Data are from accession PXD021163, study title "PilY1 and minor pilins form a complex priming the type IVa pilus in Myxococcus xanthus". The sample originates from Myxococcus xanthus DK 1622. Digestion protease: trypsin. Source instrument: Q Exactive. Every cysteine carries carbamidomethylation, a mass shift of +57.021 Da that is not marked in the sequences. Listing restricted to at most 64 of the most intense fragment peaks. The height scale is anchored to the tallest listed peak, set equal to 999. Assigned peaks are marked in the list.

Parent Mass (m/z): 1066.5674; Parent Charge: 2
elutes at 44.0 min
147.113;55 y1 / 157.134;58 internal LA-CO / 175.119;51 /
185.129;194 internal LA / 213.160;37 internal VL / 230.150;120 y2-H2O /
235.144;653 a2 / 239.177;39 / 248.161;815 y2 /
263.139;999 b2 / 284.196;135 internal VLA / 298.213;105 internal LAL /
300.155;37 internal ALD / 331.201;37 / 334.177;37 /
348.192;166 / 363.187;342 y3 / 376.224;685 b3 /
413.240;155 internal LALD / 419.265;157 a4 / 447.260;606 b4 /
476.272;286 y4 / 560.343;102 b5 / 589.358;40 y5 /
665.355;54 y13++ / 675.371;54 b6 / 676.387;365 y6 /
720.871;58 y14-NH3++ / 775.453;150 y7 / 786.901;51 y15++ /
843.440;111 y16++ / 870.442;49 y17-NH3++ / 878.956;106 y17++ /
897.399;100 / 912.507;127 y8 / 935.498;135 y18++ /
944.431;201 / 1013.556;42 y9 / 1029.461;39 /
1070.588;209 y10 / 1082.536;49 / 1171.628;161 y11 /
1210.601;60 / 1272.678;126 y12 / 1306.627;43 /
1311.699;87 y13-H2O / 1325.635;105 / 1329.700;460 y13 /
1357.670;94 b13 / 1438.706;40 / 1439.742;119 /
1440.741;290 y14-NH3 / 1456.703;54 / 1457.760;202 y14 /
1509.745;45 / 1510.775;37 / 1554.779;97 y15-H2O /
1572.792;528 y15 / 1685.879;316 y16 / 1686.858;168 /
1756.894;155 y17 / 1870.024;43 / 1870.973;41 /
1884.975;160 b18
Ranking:
1. YVLALDQGTTGTHVSILDTK (confidence 0.99)
Chemical formula: C94H154N24O32
Calculated mass: 2131.1161 Da
Precursor mass error: +1.9 ppm
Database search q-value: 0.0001
From protein: Glycerol kinase (glpK, Q1CXI5)
Location: 6-25
Protein's organism: Myxococcus xanthus
Precursor neutral mass: 2131.120 Da
Residues whose order the peaks leave open: Y1-V2